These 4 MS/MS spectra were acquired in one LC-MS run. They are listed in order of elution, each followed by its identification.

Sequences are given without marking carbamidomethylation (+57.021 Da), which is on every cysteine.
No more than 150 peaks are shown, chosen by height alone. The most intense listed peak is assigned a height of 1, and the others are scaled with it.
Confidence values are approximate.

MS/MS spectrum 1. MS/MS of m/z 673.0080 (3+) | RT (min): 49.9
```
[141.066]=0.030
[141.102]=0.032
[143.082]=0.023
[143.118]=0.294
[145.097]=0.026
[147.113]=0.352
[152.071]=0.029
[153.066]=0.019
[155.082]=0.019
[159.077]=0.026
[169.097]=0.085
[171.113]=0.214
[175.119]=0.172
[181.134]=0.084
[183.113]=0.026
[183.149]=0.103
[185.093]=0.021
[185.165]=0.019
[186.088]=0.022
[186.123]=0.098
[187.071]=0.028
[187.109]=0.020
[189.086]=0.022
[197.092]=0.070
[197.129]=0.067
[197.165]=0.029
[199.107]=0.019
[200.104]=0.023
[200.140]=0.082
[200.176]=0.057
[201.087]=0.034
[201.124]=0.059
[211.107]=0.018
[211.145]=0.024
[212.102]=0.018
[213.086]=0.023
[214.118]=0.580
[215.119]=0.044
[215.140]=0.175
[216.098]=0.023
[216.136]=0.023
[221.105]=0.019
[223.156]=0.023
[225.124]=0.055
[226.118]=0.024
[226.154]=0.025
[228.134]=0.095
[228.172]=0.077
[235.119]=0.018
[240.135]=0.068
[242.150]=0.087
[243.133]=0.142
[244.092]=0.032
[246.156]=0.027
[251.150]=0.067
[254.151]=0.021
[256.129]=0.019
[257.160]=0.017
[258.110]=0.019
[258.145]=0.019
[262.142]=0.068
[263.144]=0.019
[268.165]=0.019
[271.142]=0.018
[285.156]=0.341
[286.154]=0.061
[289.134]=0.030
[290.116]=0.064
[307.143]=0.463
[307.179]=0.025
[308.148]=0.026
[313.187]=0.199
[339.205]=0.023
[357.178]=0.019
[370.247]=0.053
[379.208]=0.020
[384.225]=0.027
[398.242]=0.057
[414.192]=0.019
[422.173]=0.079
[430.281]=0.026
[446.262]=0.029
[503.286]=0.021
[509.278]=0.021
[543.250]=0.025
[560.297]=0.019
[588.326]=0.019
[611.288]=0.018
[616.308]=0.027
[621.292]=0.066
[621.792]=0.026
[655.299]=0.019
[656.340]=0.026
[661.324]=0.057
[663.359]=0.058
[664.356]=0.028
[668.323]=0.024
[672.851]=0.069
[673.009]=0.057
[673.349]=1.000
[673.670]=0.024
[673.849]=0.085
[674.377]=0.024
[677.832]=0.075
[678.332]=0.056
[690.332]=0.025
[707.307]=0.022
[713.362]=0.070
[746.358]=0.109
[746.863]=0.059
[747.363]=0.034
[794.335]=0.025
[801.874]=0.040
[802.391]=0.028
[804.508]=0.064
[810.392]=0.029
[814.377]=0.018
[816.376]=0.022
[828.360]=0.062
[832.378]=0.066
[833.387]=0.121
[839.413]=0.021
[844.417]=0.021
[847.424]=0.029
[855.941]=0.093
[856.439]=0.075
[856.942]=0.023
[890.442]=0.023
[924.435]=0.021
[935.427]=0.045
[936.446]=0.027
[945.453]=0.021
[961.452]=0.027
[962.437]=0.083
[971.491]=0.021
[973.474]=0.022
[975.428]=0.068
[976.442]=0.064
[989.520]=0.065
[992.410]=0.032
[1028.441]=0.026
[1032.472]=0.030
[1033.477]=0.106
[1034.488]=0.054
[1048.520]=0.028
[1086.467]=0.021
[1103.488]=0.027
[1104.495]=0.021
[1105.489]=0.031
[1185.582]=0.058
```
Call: GLNLQHIGRPHSGIDDCK (0.99)
PTMs: only the fixed ones
Error: +3.1 ppm
Protein match: ERI1 exoribonuclease 3 (ERI3, A0A674HRW8)
Peaks accounted for: a2 143.118, y1 147.113, b2 171.113, internal SGI-H2O 240.135, a3 257.160, internal SGI 258.145, b3 285.156, y2-H2O 289.134, y2-NH3 290.116, y2 307.143, y2 isotope 308.148, a4 370.247, internal LQH 379.208, b4 398.242, y3 422.173, b5-NH3 509.278, y16+++ 616.308, y11++ 621.292, y11++ isotope 621.792, b6 663.359, precursor+++ 673.009, y12++ 677.832, y12++ isotope 678.332, y6 707.307, y13++ 746.358, y13++ isotope 746.863, y13++ 2nd isotope 747.363, y7 794.335, y14-NH3++ 801.874, y14++ 810.392, b16-NH3++ 847.424, b16++ 855.941, b16++ isotope 856.439, b16++ 2nd isotope 856.942, y17-H2O++ 971.491, y9 1028.441

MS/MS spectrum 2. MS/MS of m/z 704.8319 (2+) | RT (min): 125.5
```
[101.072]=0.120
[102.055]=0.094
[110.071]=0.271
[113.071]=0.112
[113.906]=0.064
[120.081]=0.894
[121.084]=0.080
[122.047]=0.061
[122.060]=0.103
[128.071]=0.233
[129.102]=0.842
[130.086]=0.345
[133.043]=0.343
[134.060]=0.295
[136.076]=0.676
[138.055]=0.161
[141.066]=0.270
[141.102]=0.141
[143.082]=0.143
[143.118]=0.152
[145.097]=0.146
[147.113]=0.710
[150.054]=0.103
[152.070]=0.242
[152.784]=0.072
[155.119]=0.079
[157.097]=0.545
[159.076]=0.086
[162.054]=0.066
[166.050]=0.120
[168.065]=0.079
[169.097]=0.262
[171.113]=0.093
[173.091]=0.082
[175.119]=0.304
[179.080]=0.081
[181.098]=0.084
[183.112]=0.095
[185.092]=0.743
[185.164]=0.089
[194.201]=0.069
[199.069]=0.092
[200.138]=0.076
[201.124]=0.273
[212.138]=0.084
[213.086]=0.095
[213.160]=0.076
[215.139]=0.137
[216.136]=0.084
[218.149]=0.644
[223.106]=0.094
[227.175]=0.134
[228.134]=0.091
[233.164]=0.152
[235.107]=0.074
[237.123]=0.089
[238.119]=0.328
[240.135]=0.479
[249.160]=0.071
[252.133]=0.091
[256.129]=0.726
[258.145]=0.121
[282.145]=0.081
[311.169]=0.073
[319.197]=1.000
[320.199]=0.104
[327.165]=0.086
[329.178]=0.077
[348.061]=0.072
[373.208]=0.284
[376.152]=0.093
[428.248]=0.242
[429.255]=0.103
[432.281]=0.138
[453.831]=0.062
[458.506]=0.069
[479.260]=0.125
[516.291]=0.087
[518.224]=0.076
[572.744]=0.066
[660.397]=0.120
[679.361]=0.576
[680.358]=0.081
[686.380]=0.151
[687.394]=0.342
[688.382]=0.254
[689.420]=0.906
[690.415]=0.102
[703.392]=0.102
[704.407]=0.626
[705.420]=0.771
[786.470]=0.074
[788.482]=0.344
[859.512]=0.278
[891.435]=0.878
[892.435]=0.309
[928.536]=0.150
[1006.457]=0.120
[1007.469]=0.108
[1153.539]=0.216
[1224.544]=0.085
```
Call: SPAFDPDYPFPR (0.99)
PTMs: none
Error: +2.4 ppm
Protein match: Perilipin 1 (PLIN1, A0A674GZD5)
Peaks accounted for: immonium F 120.081, immonium F isotope 121.084, immonium Y 136.076, a2 157.097, y1 175.119, b2 185.092, a3 228.134, b3-H2O 238.119, b3 256.129, internal PDY 376.152, y4 516.291, b5 518.224, y5 679.361, y7 891.435, y7 isotope 892.435, y8 1006.457, y9 1153.539

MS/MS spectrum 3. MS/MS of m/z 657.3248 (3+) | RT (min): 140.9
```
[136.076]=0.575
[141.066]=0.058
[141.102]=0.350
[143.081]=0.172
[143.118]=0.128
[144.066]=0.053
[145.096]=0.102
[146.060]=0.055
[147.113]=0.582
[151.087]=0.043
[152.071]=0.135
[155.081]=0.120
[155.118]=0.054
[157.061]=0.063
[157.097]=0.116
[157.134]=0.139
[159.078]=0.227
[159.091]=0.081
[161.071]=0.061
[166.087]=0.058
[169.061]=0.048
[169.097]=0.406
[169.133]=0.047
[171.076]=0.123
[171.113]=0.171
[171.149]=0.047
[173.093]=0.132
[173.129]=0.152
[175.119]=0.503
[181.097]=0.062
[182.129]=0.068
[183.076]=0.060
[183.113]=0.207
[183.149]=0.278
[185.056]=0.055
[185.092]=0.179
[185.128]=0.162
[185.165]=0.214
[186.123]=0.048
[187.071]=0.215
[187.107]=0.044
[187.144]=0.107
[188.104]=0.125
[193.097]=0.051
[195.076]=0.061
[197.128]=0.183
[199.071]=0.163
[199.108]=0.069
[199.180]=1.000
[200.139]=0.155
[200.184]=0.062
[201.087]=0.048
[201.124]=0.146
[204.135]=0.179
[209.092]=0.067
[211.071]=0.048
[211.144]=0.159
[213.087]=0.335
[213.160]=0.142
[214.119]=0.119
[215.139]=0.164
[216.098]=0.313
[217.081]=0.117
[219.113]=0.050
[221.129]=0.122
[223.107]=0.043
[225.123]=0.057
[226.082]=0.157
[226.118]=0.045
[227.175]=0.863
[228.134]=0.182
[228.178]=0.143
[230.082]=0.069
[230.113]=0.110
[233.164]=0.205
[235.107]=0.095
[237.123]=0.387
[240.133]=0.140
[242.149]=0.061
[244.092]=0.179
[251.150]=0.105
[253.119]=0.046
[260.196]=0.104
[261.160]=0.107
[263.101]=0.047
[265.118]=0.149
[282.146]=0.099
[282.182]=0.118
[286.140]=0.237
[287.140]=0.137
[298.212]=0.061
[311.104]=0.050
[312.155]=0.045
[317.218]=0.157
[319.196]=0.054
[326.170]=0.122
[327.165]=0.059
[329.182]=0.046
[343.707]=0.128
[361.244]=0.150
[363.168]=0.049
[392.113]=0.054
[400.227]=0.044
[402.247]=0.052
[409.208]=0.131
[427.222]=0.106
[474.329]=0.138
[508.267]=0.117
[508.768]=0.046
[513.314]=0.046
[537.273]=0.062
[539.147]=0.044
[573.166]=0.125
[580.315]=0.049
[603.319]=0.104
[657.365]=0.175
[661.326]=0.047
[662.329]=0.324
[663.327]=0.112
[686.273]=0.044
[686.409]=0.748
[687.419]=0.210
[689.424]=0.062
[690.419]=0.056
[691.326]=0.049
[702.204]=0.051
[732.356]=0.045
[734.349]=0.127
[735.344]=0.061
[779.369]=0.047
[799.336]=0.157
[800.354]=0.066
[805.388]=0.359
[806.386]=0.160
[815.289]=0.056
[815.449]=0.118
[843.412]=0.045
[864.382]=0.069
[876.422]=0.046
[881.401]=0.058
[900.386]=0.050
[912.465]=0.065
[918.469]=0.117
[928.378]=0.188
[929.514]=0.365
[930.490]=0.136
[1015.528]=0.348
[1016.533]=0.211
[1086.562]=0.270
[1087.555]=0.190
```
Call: ILYM(ox)M(ox)DEINEPDLTLK (0.99)
PTMs: oxidation on M4 and oxidation on M5
Error: +5.1 ppm
Protein match: Cytochrome c oxidase subunit 2 (COX2, Q27GW5)
Peaks accounted for: immonium Y 136.076, y1 147.113, a2 199.180, a2 isotope 200.184, b2 227.175, b2 isotope 228.178, y2 260.196, internal PDL 326.170, y6++ 343.707, y3 361.244, internal M(ox)DE 392.113, internal PDLT 427.222, y4 474.329, b4 537.273, internal M(ox)M(ox)DE 539.147, internal YM(ox)M(ox)D 573.166, y6 686.409, y6 isotope 687.419, b6 799.336, y7 815.449, b7-CH4SO 864.382, a7 900.386, y8-NH3 912.465, b7 928.378

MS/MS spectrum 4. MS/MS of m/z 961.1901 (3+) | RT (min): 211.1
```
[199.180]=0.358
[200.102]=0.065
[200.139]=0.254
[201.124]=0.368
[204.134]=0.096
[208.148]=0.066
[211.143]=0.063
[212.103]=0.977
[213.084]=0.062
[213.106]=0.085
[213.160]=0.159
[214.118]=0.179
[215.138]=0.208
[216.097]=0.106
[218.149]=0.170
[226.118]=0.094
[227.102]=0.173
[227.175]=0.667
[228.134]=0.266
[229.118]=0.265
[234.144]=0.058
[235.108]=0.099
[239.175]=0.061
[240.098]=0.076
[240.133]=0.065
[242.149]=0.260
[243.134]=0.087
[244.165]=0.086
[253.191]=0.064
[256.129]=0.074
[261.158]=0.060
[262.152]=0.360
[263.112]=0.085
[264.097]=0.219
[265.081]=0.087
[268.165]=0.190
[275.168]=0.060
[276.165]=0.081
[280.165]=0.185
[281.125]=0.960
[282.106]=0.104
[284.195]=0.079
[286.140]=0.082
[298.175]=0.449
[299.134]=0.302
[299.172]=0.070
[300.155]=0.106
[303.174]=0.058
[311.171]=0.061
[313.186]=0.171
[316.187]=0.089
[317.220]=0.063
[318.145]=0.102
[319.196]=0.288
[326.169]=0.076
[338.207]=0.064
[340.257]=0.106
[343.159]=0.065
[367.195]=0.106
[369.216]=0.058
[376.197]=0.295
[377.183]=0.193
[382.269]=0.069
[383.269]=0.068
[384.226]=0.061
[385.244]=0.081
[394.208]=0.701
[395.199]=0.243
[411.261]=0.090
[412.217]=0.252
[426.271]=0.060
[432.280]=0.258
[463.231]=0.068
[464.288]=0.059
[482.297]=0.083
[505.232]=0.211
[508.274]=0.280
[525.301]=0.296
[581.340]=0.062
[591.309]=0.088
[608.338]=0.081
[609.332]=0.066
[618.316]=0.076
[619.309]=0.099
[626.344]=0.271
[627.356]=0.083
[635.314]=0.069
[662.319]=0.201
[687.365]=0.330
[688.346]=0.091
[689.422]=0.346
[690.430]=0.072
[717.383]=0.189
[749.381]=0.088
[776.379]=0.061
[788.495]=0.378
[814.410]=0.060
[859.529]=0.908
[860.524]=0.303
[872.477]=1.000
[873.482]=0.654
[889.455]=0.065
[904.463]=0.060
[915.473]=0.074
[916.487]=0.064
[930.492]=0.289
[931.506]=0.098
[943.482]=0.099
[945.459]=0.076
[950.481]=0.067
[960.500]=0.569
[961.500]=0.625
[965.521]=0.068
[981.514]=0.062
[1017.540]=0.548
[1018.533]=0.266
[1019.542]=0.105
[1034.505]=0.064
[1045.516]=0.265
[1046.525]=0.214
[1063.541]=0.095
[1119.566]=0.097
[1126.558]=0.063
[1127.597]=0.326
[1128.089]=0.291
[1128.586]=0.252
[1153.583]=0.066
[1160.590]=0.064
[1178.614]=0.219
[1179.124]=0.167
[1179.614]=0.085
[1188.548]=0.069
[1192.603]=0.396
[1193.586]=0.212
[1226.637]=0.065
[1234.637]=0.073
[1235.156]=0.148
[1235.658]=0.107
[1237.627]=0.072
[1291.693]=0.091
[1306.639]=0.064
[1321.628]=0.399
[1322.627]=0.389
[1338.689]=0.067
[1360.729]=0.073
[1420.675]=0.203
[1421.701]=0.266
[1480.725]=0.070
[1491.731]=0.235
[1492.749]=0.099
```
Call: NPSLLTPEVHASLDKFLCAVGTVLTAK (0.90)
PTMs: only the fixed ones
Error: +2.3 ppm
Protein match: Hemoglobin alpha, subunit A (HBAA, B5G3P7)
Peaks accounted for: y2-H2O 200.139, y2-NH3 201.124, b2 212.103, b2 isotope 213.106, y2 218.149, internal AVG 228.134, internal PSL-H2O 280.165, b3-H2O 281.125, b3-NH3 282.106, internal PSL 298.175, b3 299.134, y3 319.196, internal PEV 326.169, a4 384.226, internal VLTA 385.244, b4-H2O 394.208, internal PSLL 411.261, b4 412.217, y4 432.280, internal PEVH 463.231, b5-NH3 508.274, b5 525.301, b6-H2O 608.338, b6-NH3 609.332, b6 626.344, y7 689.422, y7 isotope 690.430, y8 788.495, y9 859.529

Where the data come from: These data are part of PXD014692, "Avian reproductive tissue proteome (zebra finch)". Species: Taeniopygia guttata. Gonads dounced in RIPA buffer, 150 µg protein run on NuPAGE gel, 4 molecular-weight fractions per sample, in-gel trypsin digestion, StageTip desalting; EASY-nLC 1200 C18 215-min gradient, Q Exactive HF Top20 DDA, MaxQuant LFQ. Sample conditions: run type: fraction series; extract: RIPA buffer protein extract, SDS-PAGE in-gel tryptic digest. The proteins underwent trypsin digestion. Fragmented using HCD.